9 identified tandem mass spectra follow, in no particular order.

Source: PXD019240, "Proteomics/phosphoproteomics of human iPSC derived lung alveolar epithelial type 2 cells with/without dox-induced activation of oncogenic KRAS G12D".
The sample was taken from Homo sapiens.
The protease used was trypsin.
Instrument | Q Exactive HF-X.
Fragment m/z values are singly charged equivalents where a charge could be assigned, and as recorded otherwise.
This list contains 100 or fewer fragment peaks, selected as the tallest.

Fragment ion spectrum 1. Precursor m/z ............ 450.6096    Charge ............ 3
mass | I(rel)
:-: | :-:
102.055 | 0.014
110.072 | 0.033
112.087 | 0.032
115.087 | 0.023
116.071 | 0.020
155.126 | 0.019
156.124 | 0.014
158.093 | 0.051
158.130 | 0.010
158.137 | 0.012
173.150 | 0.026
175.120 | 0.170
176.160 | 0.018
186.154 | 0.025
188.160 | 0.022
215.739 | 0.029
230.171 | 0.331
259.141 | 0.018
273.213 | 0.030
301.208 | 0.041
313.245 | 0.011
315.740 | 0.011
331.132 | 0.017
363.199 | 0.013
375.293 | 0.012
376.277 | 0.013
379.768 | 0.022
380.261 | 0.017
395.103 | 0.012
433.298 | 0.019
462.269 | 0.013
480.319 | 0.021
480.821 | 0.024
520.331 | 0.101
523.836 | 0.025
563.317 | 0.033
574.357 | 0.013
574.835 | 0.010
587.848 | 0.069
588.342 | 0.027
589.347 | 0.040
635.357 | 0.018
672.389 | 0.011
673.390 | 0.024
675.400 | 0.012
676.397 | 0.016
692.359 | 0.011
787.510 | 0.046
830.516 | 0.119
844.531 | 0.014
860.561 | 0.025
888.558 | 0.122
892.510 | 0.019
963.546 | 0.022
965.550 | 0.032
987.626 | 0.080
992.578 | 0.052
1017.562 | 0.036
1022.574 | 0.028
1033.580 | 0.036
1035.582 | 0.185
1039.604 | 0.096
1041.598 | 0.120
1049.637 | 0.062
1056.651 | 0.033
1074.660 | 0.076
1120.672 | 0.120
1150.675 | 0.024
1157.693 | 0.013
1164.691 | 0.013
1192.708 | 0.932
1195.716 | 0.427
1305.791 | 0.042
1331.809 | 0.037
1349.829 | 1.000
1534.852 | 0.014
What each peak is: 102.055: imm E, 112.087: imm R-17, 158.093: y(1)-17, 175.120: y(1), 230.171: cleaved tag, 259.141: y(2)-17, 273.213: a(1), 301.208: b(1), 363.199: y(3), 462.269: y(4), 563.317: y(5), 692.359: y(6), 787.510: b(3), 860.561: a(4), 888.558: b(4), 987.626: b(5), 1056.651: b(6)-18, 1074.660: b(6), 1157.693: b(7)-18
Sequences that fit: {"[TMT6plex]-AK[TMT6plex]ETVSTR": "very likely, 90%"}
PTMs: a TMT 6/10/11-plex tag on the N-terminus and a TMT 6/10/11-plex tag on K2 | Elemental formula: C52[13C]8H106N14[15N]2O18 | Monoisotopic mass: 1348.8080 Da | Cleavages seen: 7 of 7 | Source protein: Specifically androgen-regulated gene protein (SARG, Q9BW04) | Taxon: Homo sapiens

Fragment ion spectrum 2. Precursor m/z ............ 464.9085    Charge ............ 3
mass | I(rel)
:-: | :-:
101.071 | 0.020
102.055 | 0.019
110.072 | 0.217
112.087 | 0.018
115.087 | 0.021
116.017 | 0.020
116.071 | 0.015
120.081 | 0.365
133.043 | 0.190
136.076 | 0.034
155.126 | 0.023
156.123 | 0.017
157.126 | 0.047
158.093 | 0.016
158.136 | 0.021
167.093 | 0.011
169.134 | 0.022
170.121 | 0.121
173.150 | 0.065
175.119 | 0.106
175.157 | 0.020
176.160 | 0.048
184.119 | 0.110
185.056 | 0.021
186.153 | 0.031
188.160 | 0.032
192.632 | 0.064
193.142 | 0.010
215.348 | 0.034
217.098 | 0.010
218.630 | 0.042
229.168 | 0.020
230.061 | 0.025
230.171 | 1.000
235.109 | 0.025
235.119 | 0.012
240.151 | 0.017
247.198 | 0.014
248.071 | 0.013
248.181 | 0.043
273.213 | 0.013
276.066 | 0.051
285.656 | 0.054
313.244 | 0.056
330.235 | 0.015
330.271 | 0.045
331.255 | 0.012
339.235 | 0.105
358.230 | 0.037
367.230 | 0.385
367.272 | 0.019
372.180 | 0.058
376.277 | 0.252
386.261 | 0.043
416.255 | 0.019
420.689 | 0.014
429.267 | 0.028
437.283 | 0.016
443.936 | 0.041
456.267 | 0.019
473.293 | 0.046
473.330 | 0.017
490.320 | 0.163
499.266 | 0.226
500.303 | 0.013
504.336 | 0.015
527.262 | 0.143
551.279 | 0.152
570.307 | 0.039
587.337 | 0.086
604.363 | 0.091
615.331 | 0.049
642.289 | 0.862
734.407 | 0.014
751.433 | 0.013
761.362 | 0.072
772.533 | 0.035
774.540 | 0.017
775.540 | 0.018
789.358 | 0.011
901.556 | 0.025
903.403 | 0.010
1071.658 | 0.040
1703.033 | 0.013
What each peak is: 110.072: imm H, 120.081: imm F, 133.043: imm C(cam), 184.119: b(1)(2+), 230.171: cleaved tag, 248.071: internal-C[Carbamidomethyl]D-28, 276.066: internal-C[Carbamidomethyl]D, 339.235: a(1), 367.230: b(1), 376.277: y(1), 473.293: y(2)-17, 490.320: y(2), 499.266: a(2), 527.262: b(2), 587.337: y(3)-17, 604.363: y(3), 642.289: b(3), 734.407: y(4)-17, 751.433: y(4), 761.362: a(4), 789.358: b(4), 903.403: b(5)
Sequences that fit: {"[TMT6plex]-HC[Carbamidomethyl]DFNNK[TMT6plex]": "near certain, 99%"}
PTMs: a TMT 6/10/11-plex tag on the N-terminus, carbamidomethylation on C2 and a TMT 6/10/11-plex tag on K7 | Elemental formula: C54[13C]8H95N15[15N]2O17S | Monoisotopic mass: 1391.7022 Da | Cleavages seen: 6 of 6 | Source protein: Zinc finger protein 462 (ZNF462, Q96JM2) | Taxon: Homo sapiens

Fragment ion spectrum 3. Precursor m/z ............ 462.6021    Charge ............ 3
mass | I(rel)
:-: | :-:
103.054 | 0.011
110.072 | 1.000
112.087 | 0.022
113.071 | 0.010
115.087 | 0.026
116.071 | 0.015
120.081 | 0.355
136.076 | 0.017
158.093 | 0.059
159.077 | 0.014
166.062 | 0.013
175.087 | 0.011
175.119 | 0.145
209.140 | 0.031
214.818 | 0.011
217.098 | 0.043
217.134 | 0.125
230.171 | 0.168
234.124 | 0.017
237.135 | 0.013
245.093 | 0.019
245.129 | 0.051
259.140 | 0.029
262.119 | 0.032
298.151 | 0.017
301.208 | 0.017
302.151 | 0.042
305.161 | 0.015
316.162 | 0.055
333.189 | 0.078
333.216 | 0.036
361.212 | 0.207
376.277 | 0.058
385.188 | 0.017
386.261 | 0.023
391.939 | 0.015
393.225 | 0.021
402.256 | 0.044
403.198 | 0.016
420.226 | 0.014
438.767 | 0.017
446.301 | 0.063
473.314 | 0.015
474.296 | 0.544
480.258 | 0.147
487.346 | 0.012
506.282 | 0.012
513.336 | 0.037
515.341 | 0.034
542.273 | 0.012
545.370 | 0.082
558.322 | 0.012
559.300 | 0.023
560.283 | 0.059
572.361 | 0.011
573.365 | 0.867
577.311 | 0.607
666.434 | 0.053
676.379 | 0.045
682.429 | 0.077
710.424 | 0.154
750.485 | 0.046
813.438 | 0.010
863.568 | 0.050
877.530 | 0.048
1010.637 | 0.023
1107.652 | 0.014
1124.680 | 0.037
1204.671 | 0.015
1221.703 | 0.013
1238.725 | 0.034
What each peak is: 110.072: imm H, 112.087: imm R-17, 120.081: imm F, 158.093: y(1)-17, 159.077: internal-GT, 175.119: y(1), 209.140: internal-VH-28, 217.134: internal-PF-28, 230.171: cleaved tag, 237.135: internal-VH, 245.129: internal-PF, 259.140: y(2)-17, 302.151: internal-PFG, 316.162: y(3)-17, 333.189: y(3), 333.216: a(1), 361.212: b(1), 403.198: internal-PFGT, 446.301: a(2), 474.296: b(2), 480.258: y(4), 545.370: a(3), 559.300: y(5)-18, 560.283: y(5)-17, 573.365: b(3), 577.311: y(5), 676.379: y(6), 682.429: a(4), 710.424: b(4), 813.438: y(7)
Sequences that fit: {"[TMT6plex]-MIVHVPFGTR": "near certain, 99%"}
PTMs: a TMT 6/10/11-plex tag on the N-terminus | Elemental formula: C61[13C]4H105N16[15N]O14S | Monoisotopic mass: 1384.7852 Da | Cleavages seen: 8 of 9 | Source protein: Biotin--protein ligase (HLCS, P50747) | Taxon: Homo sapiens

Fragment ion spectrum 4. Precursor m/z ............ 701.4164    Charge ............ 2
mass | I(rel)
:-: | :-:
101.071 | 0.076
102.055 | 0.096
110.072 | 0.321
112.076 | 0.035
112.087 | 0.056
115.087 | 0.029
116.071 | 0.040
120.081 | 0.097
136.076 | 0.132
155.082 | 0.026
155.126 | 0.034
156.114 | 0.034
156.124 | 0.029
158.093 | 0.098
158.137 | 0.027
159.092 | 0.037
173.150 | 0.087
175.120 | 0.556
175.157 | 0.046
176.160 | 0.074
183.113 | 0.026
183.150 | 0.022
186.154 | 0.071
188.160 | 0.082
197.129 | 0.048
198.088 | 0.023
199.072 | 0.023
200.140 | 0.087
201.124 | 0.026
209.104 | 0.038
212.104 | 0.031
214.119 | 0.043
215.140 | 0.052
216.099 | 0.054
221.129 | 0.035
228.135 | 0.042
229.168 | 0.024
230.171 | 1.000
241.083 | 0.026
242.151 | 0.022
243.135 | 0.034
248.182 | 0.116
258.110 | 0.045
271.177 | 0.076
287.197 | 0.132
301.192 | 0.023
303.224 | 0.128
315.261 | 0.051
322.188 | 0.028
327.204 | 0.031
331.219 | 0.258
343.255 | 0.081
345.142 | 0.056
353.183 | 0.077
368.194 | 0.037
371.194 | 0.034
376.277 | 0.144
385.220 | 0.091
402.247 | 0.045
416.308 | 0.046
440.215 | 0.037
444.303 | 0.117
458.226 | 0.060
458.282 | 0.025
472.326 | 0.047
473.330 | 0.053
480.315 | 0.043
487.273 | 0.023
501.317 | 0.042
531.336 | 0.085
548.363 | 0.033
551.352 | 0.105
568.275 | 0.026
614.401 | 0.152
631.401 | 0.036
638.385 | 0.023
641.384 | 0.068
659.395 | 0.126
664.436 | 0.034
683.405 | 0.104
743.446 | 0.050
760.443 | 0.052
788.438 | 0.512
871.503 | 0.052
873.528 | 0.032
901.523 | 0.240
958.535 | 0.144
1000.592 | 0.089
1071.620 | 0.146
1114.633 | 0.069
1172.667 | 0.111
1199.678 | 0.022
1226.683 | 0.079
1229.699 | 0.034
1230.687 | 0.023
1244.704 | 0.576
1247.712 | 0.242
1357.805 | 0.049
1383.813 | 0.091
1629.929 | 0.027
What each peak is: 101.071: imm Q, 102.055: imm E, 112.087: imm R-17, 158.093: y(1)-17, 175.120: y(1), 230.171: cleaved tag, 271.177: y(2)-17, 303.224: a(1), 327.204: internal-LVN, 331.219: b(1), 345.142: internal-SQE, 353.183: internal-QEL-18, 371.194: internal-QEL, 385.220: y(3)-17, 402.247: y(3), 416.308: a(2), 444.303: b(2), 458.226: internal-LSQE, 501.317: y(4), 531.336: b(3), 614.401: y(5), 631.401: a(4), 641.384: b(4)-18, 659.395: b(4), 743.446: y(6), 760.443: a(5), 788.438: b(5), 871.503: y(7), 873.528: a(6), 901.523: b(6), 958.535: y(8), 1000.592: b(7), 1071.620: y(9), 1114.633: b(8)
Sequences that fit: {"[TMT6plex]-TLSQELVNLR": "near certain, 99%"}
PTMs: a TMT 6/10/11-plex tag on the N-terminus | Elemental formula: C58[13C]4H109N16[15N]O19 | Monoisotopic mass: 1400.8190 Da | Cleavages seen: 9 of 9 | Source protein: Microtubule-associated tumor suppressor 1 (MTUS1, Q9ULD2) | Taxon: Homo sapiens

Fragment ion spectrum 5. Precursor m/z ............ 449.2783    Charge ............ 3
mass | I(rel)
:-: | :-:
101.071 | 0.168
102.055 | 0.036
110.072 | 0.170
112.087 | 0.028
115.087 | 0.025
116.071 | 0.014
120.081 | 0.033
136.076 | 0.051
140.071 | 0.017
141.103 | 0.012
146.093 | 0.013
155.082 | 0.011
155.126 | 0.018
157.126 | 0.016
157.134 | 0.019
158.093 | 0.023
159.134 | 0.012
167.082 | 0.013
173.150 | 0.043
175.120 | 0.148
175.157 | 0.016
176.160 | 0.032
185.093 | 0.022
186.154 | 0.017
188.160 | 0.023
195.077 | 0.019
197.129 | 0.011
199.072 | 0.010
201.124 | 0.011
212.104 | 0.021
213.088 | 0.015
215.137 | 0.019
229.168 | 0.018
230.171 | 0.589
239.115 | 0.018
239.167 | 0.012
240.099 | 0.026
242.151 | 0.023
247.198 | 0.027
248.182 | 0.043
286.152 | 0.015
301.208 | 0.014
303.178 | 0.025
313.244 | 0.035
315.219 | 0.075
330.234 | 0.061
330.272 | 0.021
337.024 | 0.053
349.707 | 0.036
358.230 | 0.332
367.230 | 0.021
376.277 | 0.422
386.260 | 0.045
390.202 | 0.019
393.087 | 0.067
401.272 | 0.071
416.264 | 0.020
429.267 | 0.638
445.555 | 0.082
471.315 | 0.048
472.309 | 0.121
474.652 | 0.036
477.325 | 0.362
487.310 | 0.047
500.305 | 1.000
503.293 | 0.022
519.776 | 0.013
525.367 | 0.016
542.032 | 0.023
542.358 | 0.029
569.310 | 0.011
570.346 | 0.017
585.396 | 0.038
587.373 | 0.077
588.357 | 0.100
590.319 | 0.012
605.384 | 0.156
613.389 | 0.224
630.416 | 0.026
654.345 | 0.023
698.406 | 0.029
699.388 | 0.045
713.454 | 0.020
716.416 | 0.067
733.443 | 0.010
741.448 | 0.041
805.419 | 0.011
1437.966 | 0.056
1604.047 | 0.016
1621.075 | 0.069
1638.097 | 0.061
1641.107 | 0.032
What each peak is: 101.071: imm Q, 230.171: cleaved tag, 239.167: y(2)(2+), 242.151: internal-LQ, 330.234: a(1), 358.230: b(1), 376.277: y(1), 401.272: a(2), 429.267: b(2), 472.309: a(3), 477.325: y(2), 500.305: b(3), 585.396: a(4), 587.373: y(3)-18, 588.357: y(3)-17, 605.384: y(3), 613.389: b(4), 713.454: a(5), 716.416: y(4)-17, 733.443: y(4), 741.448: b(5)
Sequences that fit: {"[TMT6plex]-QAALQQTK[TMT6plex]": "near certain, 99%"}
PTMs: a TMT 6/10/11-plex tag on the N-terminus and a TMT 6/10/11-plex tag on K8 | Elemental formula: C53[13C]8H106N14[15N]2O17 | Monoisotopic mass: 1344.8131 Da | Cleavages seen: 7 of 7 | Source protein: Nuclear factor NF-kappa-B p105 subunit (NFKB1, P19838) | Taxon: Homo sapiens

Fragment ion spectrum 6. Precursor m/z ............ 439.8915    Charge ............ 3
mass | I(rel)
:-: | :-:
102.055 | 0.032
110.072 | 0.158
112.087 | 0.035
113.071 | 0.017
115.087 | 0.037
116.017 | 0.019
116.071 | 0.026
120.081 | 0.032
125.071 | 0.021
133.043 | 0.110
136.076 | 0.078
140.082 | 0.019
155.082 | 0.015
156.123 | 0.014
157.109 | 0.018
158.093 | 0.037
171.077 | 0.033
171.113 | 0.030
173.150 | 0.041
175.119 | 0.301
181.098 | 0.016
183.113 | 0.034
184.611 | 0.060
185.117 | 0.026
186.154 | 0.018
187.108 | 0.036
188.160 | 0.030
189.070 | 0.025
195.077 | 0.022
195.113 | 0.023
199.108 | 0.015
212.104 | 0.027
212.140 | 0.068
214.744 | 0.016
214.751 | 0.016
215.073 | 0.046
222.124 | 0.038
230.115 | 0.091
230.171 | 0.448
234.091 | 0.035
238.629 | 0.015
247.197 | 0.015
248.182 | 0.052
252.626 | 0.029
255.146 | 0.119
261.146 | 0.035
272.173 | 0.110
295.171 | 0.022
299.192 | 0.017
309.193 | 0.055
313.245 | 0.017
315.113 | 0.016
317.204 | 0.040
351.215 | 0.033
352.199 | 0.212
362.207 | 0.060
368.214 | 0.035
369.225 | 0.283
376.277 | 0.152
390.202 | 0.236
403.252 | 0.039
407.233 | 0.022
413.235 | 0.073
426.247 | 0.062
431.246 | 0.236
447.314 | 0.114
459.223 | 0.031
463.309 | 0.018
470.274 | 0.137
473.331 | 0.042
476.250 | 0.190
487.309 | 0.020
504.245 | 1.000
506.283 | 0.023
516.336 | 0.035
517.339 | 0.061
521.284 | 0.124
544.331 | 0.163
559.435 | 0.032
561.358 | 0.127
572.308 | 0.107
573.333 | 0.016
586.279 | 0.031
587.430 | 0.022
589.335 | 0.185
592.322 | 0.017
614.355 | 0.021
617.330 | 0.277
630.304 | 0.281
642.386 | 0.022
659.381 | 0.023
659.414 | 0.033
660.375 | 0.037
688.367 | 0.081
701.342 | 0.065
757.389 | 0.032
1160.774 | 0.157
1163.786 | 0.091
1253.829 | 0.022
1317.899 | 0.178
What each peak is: 112.087: imm R-17, 133.043: imm C(cam), 157.109: y(1)-18, 158.093: y(1)-17, 171.113: internal-TP-28, 175.119: y(1), 181.098: internal-TP-18, 185.117: y(3)(2+), 195.113: internal-PP, 199.108: internal-TP, 230.171: cleaved tag, 255.146: y(2)-17, 272.173: y(2), 351.215: y(3)-18, 352.199: y(3)-17, 362.207: a(1), 369.225: y(3), 390.202: b(1), 470.274: y(4), 476.250: a(2), 504.245: b(2), 589.335: a(3), 617.330: b(3), 630.304: y(5), 660.375: a(4), 688.367: b(4), 701.342: y(6)
Sequences that fit: {"[TMT6plex]-C[Carbamidomethyl]NLAC[Carbamidomethyl]TPPR": "near certain, 99%"}
PTMs: a TMT 6/10/11-plex tag on the N-terminus, carbamidomethylation on C1 and carbamidomethylation on C5 | Elemental formula: C51[13C]4H93N16[15N]O16S2 | Monoisotopic mass: 1316.6532 Da | Cleavages seen: 8 of 8 | Source protein: Large proline-rich protein BAG6 (BAG6, P46379) | Taxon: Homo sapiens

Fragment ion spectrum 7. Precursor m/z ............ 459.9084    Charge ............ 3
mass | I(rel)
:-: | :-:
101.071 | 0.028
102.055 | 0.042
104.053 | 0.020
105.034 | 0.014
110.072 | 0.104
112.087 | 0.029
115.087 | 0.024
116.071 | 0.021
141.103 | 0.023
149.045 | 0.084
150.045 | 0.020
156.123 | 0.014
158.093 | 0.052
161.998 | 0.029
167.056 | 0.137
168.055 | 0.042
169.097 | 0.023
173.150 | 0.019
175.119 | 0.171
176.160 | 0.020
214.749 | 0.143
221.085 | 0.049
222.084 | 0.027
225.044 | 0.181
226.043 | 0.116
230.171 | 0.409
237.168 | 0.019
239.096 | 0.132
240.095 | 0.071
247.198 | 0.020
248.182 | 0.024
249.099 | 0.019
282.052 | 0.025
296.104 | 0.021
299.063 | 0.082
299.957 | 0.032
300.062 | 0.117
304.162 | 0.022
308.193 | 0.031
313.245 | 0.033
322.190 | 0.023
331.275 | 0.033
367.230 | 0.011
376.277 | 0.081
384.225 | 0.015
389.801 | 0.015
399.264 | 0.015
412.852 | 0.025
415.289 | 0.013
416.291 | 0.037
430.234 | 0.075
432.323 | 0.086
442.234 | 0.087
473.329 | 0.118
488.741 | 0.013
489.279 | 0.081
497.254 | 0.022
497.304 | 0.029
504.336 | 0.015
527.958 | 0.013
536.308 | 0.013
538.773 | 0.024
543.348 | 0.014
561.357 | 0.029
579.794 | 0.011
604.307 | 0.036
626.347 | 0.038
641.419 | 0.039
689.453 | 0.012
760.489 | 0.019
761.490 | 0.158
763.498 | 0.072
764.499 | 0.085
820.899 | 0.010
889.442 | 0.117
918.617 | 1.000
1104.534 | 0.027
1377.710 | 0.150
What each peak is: 101.071: imm Q, 102.055: imm E, 104.053: imm M, 112.087: imm R-17, 158.093: y(1)-17, 175.119: y(1), 230.171: cleaved tag, 322.190: b(3)(2+), 488.741: b(6)(2+), 489.279: y(4), 497.304: b(2)-17, 604.307: y(5), 626.347: b(3)-17, 889.442: b(5), 1104.534: b(7), 1377.710: p
Sequences that fit: {"[TMT6plex]-RQEMDSQVR": "very likely, 90%"}
PTMs: a TMT 6/10/11-plex tag on the N-terminus | Elemental formula: C52[13C]4H97N18[15N]O19S | Monoisotopic mass: 1376.7033 Da | Cleavages seen: 6 of 8 | Source protein: Huntingtin-interacting protein 1 (HIP1, O00291) | Taxon: Homo sapiens

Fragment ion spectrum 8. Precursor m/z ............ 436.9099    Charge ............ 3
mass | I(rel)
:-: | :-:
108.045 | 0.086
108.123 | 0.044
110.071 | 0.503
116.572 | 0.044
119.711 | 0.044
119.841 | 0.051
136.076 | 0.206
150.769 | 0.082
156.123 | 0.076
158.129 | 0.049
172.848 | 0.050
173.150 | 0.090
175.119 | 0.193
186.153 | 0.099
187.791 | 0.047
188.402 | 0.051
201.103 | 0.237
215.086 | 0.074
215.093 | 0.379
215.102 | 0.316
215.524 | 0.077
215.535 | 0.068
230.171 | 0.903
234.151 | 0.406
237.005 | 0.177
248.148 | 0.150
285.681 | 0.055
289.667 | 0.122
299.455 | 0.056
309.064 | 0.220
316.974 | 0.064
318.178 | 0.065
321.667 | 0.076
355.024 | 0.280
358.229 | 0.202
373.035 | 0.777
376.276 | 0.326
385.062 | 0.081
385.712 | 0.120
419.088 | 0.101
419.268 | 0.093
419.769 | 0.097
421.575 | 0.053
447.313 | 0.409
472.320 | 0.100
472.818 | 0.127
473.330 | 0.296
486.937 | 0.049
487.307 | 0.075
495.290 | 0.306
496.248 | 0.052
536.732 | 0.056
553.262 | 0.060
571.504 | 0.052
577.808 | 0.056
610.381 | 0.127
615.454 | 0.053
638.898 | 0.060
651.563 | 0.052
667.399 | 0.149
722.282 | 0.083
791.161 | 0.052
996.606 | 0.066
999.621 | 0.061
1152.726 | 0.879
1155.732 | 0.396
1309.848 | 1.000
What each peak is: 110.071: imm H, 136.076: imm Y, 230.171: cleaved tag, 248.148: b(2)(2+), 321.667: b(3)(2+), 358.229: b(1), 376.276: y(1), 447.313: y(2), 495.290: b(2), 610.381: y(3), 667.399: y(4)
Sequences that fit: {"[TMT6plex]-QHM[Oxidation]GYAK[TMT6plex]": "near certain, 99%"}
PTMs: a TMT 6/10/11-plex tag on the N-terminus, oxidation on M3 and a TMT 6/10/11-plex tag on K7 | Elemental formula: C52[13C]8H95N13[15N]2O15S | Monoisotopic mass: 1307.7062 Da | Cleavages seen: 6 of 6 | Source protein: Luc7-like protein 3 (LUC7L3, O95232) | Taxon: Homo sapiens

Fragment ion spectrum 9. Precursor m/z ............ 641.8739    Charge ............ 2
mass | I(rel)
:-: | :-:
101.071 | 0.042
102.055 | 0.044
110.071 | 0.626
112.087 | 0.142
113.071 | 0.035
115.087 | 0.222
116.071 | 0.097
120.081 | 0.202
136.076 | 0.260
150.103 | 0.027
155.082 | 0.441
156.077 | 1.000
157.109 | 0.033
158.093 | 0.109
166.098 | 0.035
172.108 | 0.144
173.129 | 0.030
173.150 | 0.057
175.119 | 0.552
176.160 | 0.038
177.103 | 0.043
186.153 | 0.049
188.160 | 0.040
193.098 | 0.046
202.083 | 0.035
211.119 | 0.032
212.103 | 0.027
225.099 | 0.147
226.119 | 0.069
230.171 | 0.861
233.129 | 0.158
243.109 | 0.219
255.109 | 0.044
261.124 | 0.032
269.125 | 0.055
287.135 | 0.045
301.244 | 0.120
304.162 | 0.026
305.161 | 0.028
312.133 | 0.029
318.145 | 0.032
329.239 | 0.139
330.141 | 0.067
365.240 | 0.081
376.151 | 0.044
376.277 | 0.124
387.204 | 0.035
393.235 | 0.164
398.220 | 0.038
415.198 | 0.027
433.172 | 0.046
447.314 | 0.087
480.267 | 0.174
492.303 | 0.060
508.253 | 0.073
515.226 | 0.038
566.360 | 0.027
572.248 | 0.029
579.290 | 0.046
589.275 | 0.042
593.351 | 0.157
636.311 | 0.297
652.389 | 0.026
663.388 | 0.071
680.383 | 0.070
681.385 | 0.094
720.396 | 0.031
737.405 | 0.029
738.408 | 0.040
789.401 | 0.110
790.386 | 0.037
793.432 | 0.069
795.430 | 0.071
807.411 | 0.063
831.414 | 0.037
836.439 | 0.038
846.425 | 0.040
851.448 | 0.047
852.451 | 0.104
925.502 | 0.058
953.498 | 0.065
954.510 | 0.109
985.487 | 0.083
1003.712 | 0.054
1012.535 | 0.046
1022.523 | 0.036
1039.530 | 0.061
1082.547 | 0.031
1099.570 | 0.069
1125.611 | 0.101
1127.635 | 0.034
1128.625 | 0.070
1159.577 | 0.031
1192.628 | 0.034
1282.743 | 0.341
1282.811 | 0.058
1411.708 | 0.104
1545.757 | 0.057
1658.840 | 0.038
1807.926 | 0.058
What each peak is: 101.071: imm Q, 102.055: imm E, 136.076: imm Y, 230.171: cleaved tag, 301.244: a(1), 329.239: b(1), 376.277: y(1), 447.314: y(2), 492.303: b(2), 663.388: y(4), 836.439: b(5), 954.510: y(6), 1282.743: p
Sequences that fit: {"[TMT6plex]-VYQSEAK[TMT6plex]": "very likely, 90%"}
PTMs: a TMT 6/10/11-plex tag on the N-terminus and a TMT 6/10/11-plex tag on K7 | Elemental formula: C52[13C]8H97N11[15N]2O17 | Monoisotopic mass: 1281.7334 Da | Cleavages seen: 5 of 6 | Source protein: Zinc finger and BTB domain-containing protein 41 (ZBTB41, Q5SVQ8) | Taxon: Homo sapiens